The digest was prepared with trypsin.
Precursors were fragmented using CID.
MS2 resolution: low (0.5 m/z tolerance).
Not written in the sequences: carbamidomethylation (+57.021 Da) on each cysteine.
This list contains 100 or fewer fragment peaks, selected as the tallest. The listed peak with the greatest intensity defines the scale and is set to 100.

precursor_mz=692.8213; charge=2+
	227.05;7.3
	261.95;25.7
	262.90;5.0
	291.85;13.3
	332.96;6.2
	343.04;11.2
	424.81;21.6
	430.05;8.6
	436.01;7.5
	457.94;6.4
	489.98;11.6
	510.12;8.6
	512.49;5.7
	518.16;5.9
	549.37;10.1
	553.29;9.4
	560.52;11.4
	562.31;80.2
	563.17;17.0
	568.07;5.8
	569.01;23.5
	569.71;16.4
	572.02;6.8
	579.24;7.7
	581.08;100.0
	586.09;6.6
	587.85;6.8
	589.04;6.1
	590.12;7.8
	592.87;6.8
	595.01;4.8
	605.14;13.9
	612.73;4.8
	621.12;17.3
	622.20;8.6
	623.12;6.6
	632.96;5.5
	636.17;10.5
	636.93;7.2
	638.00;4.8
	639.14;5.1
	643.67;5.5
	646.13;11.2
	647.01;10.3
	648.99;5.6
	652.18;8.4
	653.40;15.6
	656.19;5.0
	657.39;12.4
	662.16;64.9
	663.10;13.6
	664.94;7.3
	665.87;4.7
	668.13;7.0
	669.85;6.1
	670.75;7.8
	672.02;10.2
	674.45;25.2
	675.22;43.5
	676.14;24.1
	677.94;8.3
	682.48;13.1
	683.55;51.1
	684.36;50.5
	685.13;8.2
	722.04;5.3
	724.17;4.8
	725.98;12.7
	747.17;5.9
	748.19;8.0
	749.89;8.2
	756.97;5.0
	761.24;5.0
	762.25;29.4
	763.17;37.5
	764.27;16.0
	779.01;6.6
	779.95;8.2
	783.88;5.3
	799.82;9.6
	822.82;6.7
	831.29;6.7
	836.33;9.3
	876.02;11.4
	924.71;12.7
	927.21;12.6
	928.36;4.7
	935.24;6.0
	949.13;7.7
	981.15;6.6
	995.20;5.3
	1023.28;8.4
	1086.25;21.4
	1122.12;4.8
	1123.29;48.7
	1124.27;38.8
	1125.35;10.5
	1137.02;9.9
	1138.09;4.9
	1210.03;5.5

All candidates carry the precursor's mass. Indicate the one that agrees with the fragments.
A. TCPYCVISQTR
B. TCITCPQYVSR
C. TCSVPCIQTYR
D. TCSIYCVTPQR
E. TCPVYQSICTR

Best fit: E

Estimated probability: 95%
Fragment annotation: 562.31 y9^2; 683.55 parent-H2O^2; 1123.29 y9; 1124.27 y9 13C; 261.95 b2; 621.12 b5; 927.21 y7; 636.17 y5; 549.37 y4; 836.33 b7; 430.05 a4; 622.20 b5 13C; 436.01 y3; 747.17 y6-NH3; 928.36 y7 13C